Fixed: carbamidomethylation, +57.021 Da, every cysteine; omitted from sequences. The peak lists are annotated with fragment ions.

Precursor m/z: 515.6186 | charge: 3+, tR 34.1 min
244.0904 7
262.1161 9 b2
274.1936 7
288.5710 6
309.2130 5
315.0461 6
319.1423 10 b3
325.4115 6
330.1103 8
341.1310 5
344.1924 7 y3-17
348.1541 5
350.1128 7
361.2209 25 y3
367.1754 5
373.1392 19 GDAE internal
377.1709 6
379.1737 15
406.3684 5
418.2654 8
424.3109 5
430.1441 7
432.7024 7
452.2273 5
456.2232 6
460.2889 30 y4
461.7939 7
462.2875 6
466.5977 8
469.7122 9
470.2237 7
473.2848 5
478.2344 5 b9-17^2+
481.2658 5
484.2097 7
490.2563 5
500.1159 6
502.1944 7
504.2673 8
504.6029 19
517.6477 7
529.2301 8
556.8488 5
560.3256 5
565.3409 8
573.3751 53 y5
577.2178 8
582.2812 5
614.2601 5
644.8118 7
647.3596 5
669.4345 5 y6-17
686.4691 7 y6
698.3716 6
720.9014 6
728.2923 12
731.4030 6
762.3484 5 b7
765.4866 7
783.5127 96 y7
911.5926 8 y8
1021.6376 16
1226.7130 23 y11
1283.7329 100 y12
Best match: NFGDAEKPLLVSVR
P(correct): 99%
Molecular formula: C69H113N19O21; Bonds covered: 8 of 13; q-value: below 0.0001; Source protein: Pyruvate, phosphate dikinase (ppdK, Q57EM2); Location: 83-96; Species: Brucella abortus; Order not shown by the fragments: N1-F2, D4-E6, S12-R14

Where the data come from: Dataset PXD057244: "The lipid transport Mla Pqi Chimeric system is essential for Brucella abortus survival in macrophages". Taxonomy: Brucella abortus. Experimental condition: material: cell lysate; extract: Strep-tag affinity pull-down of MpcA (MagStrep XT beads). Protein cleavage by trypsin. MS used: timsTOF Pro.